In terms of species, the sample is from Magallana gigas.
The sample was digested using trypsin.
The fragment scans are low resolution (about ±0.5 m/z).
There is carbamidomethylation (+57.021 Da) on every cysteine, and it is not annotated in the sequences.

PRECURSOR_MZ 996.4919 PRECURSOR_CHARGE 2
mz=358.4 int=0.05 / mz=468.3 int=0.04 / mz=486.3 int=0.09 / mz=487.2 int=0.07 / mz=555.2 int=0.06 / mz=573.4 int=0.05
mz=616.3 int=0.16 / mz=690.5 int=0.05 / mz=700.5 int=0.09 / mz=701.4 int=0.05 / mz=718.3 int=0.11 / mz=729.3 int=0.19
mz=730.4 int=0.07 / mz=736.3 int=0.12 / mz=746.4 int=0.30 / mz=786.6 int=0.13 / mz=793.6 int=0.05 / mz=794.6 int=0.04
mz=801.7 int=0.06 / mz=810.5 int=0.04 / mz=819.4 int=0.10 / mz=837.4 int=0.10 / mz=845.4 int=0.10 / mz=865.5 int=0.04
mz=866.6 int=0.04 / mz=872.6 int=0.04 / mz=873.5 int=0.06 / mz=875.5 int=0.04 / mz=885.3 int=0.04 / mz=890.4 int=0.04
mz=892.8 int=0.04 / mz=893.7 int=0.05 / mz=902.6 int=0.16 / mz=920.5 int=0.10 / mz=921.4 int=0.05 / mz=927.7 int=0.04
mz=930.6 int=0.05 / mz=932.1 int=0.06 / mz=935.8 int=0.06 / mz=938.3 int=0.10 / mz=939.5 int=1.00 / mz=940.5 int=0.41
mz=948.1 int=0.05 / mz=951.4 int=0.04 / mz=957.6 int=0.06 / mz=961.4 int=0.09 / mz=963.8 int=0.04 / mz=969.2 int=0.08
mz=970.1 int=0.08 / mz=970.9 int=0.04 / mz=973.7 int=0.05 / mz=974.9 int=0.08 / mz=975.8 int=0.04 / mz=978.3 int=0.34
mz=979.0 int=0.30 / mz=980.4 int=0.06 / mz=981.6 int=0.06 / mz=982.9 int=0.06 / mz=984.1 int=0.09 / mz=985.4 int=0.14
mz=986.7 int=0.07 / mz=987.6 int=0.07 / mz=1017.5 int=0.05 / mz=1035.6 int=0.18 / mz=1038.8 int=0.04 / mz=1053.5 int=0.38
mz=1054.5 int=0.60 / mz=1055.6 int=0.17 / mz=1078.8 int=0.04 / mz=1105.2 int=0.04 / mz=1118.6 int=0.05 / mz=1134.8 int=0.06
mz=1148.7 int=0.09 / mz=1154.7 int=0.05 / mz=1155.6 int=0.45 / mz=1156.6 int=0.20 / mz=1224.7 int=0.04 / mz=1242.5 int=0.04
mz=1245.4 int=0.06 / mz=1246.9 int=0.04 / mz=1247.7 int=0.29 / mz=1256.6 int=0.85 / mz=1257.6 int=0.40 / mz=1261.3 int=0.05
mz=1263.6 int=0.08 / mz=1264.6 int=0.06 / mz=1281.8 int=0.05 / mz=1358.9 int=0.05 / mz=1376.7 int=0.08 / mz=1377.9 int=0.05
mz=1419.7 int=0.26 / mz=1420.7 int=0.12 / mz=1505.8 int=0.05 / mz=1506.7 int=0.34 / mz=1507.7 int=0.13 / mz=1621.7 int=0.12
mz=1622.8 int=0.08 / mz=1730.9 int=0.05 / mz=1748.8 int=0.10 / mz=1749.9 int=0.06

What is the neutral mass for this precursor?
1990.969 Da [(m/z − 1.00728) × 2].

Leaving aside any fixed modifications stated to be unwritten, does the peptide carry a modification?
No modifications to list.

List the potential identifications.
1) LGSLDSYTTDPILEENPK | almost certain, 99%

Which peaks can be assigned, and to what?
468.3 -> b(5)-H2O+; 486.3 -> b(5)+; 487.2 -> y(4)+; 555.2 -> b(6)-H2O+; 573.4 -> b(6)+; 616.3 -> y(5)+; 718.3 -> b(7)-H2O+; 729.3 -> y(6)+; 730.4 -> y(6)+ M+1; 736.3 -> b(7)+; 819.4 -> b(8)-H2O+; 837.4 -> b(8)+; 902.6 -> y(16)-H2O++; 920.5 -> b(9)-H2O+; 939.5 -> y(8)+; 940.5 -> y(8)+ M+1; 987.6 -> prec-H2O++; 1053.5 -> b(10)+; 1054.5 -> y(9)+; 1055.6 -> y(9)+ M+1; 1155.6 -> y(10)+; 1156.6 -> y(10)+ M+1; 1256.6 -> y(11)+; 1257.6 -> y(11)+ M+1; 1263.6 -> b(12)+; 1264.6 -> b(12)+ M+1; 1376.7 -> b(13)+; 1419.7 -> y(12)+; 1420.7 -> y(12)+ M+1; 1505.8 -> b(14)+; 1506.7 -> y(13)+; 1507.7 -> y(13)+ M+1; 1621.7 -> y(14)+; 1622.8 -> y(14)+ M+1; 1730.9 -> b(16)-H2O+; 1748.8 -> b(16)+; 1749.9 -> b(16)+ M+1

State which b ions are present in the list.
b5, b6, b7, b8, b10, b12, b13, b14 and b16.

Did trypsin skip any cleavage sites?
No.

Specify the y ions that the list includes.
y4, y5, y6, y8, y9, y10, y11, y12, y13 and y14.